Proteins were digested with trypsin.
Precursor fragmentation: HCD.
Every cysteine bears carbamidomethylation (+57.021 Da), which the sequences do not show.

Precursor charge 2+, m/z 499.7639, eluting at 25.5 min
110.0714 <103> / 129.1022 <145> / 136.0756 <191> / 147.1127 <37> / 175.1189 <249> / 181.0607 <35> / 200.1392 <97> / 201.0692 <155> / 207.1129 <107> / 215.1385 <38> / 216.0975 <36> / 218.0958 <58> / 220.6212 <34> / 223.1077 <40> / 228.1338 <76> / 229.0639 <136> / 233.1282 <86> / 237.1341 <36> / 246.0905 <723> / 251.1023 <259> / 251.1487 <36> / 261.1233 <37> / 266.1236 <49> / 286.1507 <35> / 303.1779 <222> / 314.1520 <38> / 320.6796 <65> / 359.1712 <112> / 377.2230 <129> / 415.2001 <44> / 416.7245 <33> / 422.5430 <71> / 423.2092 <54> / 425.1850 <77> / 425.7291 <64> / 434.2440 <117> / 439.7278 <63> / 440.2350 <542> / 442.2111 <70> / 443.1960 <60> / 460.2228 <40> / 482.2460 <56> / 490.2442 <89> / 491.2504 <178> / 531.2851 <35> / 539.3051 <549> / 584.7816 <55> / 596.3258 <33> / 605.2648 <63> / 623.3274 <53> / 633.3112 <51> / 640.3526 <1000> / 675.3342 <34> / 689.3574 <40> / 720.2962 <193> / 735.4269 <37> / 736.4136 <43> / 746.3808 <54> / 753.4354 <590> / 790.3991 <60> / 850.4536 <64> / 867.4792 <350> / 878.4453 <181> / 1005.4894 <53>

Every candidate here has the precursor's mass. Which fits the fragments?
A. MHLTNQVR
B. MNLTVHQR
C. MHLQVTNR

Choice B, MNLTVHQR.

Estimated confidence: 99%
Fragment annotation: {"110.0714": "Imm-H", "175.1189": "y(1)", "200.1392": "NL-CO internal", "215.1385": "LT internal", "218.0958": "a(2)", "228.1338": "NL internal", "229.0639": "b(2)-NH3", "237.1341": "VH internal", "246.0905": "b(2)", "266.1236": "HQ internal", "286.1507": "y(2)-NH3", "303.1779": "y(2)", "320.6796": "y(5)++", "359.1712": "b(3)", "377.2230": "y(6)++", "423.2092": "y(3)-NH3", "425.7291": "y(7)-NH3++", "434.2440": "y(7)++", "440.2350": "y(3)", "442.2111": "b(4)-H2O", "443.1960": "b(4)-NH3", "460.2228": "b(4)", "491.2504": "precursor-NH3++", "539.3051": "y(4)", "623.3274": "y(5)-NH3", "640.3526": "y(5)", "735.4269": "y(6)-H2O", "736.4136": "y(6)-NH3", "753.4354": "y(6)", "850.4536": "y(7)-NH3", "867.4792": "y(7)"}